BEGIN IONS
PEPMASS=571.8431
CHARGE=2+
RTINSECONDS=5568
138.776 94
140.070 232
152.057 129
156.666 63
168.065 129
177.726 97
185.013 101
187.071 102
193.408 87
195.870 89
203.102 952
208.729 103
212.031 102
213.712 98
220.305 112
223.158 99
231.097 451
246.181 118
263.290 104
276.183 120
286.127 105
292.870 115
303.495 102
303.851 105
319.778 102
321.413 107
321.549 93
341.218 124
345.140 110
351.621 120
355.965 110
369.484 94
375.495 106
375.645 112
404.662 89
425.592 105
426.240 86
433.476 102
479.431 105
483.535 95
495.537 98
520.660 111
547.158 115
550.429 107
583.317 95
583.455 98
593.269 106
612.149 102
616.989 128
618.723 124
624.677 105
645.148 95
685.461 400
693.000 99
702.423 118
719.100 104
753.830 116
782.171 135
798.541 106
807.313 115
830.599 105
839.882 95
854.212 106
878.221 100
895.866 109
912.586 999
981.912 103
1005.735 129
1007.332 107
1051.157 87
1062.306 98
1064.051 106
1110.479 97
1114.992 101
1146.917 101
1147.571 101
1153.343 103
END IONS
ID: TEGGIINLVVK
Reliability: highly likely, 90%
Modifications: none
Elemental formula: C51H91N13O16
Error: +0.9 ppm
Share of listed intensity explained: 31%
Source protein: Small ubiquitin-related modifier (CHLRE_16g675861v5, A0A2K3CVV1)
Position in protein: 14-24
Species: Chlamydomonas reinhardtii
Precursor neutral mass: 1141.672 Da
Order not fixed by the main ion series: T1-E2, I6-V9, V10-K11
Fragment matches:
| m/z | ion |
|---|---|
| 246.181 | y2 |
| 685.461 | y6 |
| 798.541 | y7 |
| 912.586 | y9 |
| 231.097 | b2 |
| 345.140 | b4 |
| 203.102 | a2 |
| 341.218 | int. IIN |

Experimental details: The sample was prepared from Chlamydomonas reinhardtii. Soluble secretome of mating Chlamydomonas reinhardtii gametes (plus and minus mixed) was analysed to find proteases and cleaved extracellular matrix proteins such as pherophorins. Proteins were fractionated by SDS-PAGE gel slices and identified by LC-MS/MS. Runs are replicate secretome preparations without a comparison between conditions. Recorded for this sample: material: soluble secretome of mating gametes; extract: SDS-PAGE gel slice, tryptic digest. The protease used was trypsin. The instrument was Orbitrap Fusion.